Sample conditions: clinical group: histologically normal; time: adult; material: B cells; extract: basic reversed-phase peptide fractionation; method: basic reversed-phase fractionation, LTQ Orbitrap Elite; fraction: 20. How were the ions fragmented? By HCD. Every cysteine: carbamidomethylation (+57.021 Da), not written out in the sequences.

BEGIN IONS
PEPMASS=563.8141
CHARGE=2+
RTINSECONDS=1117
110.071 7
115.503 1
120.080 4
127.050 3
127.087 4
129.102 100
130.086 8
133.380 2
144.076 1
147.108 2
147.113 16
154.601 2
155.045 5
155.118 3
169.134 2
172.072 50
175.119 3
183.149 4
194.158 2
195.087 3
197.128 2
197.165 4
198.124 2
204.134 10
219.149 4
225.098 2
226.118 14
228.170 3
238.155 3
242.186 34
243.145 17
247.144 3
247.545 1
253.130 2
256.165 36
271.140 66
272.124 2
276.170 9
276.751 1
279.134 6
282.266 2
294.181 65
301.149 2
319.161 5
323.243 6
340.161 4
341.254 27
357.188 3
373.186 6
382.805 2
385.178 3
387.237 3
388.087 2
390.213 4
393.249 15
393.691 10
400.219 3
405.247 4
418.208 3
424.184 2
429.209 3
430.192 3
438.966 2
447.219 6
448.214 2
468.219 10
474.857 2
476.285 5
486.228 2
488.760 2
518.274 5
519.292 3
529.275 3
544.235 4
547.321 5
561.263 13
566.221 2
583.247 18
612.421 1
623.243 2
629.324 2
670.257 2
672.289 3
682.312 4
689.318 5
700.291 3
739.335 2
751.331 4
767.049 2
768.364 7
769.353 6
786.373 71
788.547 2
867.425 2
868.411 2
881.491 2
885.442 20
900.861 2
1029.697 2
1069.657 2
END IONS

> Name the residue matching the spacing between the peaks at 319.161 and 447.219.
Measured gap 128.058 versus residue mass 128.059: a match to glutamine (Q).

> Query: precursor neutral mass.
It is 1125.614 Da, since (m/z − 1.00728) × 2 gives that value.

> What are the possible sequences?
{"IKVPQNQN(+0.98)GK": "fairly confident, 95%"}

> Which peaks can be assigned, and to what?
129.102 -> y1-H2O+, 130.086 -> y1-NH3+, 147.113 -> y1+, 204.134 -> y2+, 242.186 -> b2+, 301.149 -> y3-H2O+, 319.161 -> y3+, 323.243 -> b3-H2O+, 340.161 -> internal-PQN, 341.254 -> b3+, 385.178 -> y7-NH3++, 393.691 -> y7++, 429.209 -> y4-H2O+, 430.192 -> y4-NH3+, 447.219 -> y4+, 468.219 -> internal-PQNQ, 544.235 -> y5-NH3+, 561.263 -> y5+, 583.247 -> internal-PQNQN(+0.98), 672.289 -> y6-NH3+, 689.318 -> y6+, 769.353 -> y7-NH3+, 786.373 -> y7+, 868.411 -> y8-NH3+, 885.442 -> y8+

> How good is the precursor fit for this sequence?
Calculated m/z 563.8144 implies an error of -0.5 ppm.

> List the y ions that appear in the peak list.
y1, y2, y3, y4, y5, y6, y7 and y8.

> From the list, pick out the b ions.
b2 and b3.